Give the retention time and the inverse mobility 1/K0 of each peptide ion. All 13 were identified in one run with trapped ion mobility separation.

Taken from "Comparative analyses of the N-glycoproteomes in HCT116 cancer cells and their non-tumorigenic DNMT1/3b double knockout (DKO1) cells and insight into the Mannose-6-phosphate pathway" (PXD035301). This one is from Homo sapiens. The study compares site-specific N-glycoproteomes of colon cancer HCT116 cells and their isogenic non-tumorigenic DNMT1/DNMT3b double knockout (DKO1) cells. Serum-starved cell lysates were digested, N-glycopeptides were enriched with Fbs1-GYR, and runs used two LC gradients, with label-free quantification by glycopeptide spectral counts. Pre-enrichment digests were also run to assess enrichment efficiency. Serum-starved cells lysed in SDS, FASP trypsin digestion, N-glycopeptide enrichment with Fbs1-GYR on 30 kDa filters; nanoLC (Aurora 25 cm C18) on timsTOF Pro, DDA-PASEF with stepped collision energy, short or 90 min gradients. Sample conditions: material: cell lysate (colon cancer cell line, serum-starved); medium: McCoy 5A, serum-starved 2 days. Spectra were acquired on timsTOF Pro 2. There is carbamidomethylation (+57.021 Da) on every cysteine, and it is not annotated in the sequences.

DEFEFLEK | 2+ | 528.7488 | 34.1 min | 0.847
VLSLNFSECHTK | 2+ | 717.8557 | 23.1 min | 1.033
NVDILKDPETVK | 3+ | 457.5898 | 22.3 min | 0.819
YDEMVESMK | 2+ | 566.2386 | 18.7 min | 0.904
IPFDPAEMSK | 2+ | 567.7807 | 28.5 min | 0.888
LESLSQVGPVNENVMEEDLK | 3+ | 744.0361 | 38.0 min | 0.925
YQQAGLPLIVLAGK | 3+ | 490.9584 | 41.9 min | 0.830
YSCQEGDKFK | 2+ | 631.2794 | 7.8 min | 0.946
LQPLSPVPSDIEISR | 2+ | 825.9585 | 36.2 min | 1.077
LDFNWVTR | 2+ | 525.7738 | 35.5 min | 0.855
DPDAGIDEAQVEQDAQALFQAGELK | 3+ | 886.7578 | 49.7 min | 1.090
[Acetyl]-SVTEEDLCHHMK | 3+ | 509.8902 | 18.6 min | 0.767
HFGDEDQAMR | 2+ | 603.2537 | 10.6 min | 0.902